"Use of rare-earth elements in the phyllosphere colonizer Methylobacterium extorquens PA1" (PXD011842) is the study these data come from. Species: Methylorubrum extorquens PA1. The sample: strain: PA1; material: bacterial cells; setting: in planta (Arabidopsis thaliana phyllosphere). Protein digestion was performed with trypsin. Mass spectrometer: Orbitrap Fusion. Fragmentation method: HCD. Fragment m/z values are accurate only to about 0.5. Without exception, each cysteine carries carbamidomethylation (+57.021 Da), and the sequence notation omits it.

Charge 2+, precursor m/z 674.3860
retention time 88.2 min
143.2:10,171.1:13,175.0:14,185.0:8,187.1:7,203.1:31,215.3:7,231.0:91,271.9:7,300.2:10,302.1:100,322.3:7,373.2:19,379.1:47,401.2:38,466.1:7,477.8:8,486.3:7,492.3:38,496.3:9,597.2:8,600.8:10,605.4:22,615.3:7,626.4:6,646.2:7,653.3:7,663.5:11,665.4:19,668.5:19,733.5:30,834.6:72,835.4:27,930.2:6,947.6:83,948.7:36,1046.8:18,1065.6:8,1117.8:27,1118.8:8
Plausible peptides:
* TEAVLTQILGFR (99%)
Calculated monoisotopic mass: 1346.7558 Da
Precursor error: +1.2 ppm
Intensity explained: 83%
Residues the ladder does not order: T1-E2
Fragment assignments: y1 = 175.0, a2 = 203.1, b2 = 231.0, b3 = 302.1, y2 = 322.3, a4 = 373.2, y3 = 379.1, b4 = 401.2, a5 = 486.3, y4 = 492.3, b5-H2O = 496.3, b6-H2O = 597.2, y5 = 605.4, b6 = 615.3, p-H2O 2+ = 665.4, y6 = 733.5, y7 = 834.6, y7 iso1 = 835.4, y8 = 947.6, y8 iso1 = 948.7, y9 = 1046.8, y10 = 1117.8, y10 iso1 = 1118.8